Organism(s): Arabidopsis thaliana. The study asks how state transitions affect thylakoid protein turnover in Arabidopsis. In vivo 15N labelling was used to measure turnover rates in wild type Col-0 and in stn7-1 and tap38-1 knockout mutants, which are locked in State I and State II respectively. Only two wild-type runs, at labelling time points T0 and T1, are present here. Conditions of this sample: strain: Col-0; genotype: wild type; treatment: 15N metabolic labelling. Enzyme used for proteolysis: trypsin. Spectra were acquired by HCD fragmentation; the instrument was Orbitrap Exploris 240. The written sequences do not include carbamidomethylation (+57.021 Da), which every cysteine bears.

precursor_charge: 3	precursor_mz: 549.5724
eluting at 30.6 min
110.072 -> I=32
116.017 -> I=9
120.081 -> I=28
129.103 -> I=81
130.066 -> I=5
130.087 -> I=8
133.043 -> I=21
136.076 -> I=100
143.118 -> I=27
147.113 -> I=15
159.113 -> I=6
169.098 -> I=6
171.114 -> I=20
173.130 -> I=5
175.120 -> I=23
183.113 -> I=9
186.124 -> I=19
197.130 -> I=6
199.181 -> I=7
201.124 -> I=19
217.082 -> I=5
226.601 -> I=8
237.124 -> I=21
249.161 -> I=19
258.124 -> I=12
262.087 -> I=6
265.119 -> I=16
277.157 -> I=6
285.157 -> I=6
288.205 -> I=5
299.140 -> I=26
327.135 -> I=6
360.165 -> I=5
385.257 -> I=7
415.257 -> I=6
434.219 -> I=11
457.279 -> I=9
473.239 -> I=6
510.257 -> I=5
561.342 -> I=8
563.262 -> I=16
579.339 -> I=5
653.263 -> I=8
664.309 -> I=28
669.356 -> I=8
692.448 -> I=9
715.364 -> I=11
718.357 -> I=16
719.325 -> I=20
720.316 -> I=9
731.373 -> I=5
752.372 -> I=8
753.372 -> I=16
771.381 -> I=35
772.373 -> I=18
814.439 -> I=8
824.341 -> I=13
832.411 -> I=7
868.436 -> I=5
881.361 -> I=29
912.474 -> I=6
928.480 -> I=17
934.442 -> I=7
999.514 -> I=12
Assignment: IYDTCIGCTQ(deam)CVR (near certain, 99%)
Mods: deamidation on Q10
Chemical formula: C66H107N19O24S3
Theoretical neutral mass: 1645.6898 Da
Share of listed intensity explained: 29%
Bonds covered: 8 of 12
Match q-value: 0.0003
Protein match: Photosystem I iron-sulfur center (psaC, P62090)
Precursor neutral mass: 1645.695 Da
Order not shown by the fragments: I1-Y2, D3-C5, C11-V12
Peaks accounted for: Imm-C(cam) (133.043) | Imm-Y (136.076) | y1 (175.120) | a2 (249.161) | b2 (277.157) | y3 (434.219) | y4 (563.262) | b5 (653.263) | y5 (664.309) | y6 (824.341) | y7 (881.361)